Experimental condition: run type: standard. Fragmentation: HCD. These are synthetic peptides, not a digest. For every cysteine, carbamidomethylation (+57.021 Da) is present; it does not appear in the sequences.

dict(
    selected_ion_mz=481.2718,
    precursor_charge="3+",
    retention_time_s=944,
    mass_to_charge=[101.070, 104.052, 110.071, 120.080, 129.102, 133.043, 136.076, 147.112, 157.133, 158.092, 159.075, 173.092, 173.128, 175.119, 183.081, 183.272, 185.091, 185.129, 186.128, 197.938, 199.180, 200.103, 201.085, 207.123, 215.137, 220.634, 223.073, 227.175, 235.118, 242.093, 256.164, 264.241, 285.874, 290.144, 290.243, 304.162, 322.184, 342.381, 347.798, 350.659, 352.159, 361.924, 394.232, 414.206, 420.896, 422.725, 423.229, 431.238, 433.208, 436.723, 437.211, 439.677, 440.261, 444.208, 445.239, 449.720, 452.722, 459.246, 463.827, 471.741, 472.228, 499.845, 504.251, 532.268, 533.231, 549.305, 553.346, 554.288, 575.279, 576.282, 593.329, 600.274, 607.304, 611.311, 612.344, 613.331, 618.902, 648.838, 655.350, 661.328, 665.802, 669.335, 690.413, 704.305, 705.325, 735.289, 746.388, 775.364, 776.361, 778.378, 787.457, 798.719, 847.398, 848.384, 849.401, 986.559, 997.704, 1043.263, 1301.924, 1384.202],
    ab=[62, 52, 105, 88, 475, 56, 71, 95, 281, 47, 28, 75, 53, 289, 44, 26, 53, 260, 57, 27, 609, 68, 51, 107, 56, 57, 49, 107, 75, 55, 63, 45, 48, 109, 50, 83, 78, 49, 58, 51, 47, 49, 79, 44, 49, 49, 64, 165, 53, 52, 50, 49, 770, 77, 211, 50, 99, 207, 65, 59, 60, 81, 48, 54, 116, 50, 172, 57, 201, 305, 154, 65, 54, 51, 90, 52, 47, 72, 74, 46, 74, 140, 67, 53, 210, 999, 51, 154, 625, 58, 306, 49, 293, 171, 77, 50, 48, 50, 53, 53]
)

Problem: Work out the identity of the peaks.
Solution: 175.119 y1; 440.261 y4; 220.634 y4++; 553.346 y5; 787.457 y7; 394.232 y7++; 986.559 y9; 593.329 y11++; 655.350 b6; 445.239 b8++; 158.092 y1-NH3; 648.838 y12-NH3++; 120.080 b2-H2O++; 436.723 b8-NH3++; 101.070 immonium Q; 110.071 immonium H

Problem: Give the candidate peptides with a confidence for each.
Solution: {"KQAQAQPHLPPAR": 0.99}